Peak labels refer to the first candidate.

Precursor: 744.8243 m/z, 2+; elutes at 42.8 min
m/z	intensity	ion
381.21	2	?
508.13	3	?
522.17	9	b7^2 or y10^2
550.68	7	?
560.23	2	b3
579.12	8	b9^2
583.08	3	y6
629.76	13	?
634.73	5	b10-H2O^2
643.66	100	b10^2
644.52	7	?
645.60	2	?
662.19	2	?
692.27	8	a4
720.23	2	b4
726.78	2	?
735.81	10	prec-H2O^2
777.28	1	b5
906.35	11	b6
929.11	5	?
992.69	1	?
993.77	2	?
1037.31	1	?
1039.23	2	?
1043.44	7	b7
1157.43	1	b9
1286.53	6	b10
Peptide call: [TMT6plex]-C[Carbamidomethyl]GIC[Carbamidomethyl]GEHGGEPS
Reliability: very high
Lower-ranked matches: none in contention
Chemical formula: C56[13C]4H94N17[15N]O22S2 | Theoretical neutral mass: 1487.6336 Da | Explained intensity: 78% | Cleavages seen: 7 of 11 | Precursor neutral mass: 1487.634 Da

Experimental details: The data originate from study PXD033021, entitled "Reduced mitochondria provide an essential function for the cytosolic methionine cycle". In terms of species, the sample is from Paratrimastix pyriformis. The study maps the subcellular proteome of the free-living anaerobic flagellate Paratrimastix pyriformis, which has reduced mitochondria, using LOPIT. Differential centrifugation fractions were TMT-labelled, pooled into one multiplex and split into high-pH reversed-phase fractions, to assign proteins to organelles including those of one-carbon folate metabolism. Conditions of this sample: material: cells; tmt channels: differential centrifugation subcellular fractions (LOPIT). The peptides come from proteins digested with trypsin. Instrument: Orbitrap Fusion, CID. MS2 resolution: low (0.5 m/z tolerance).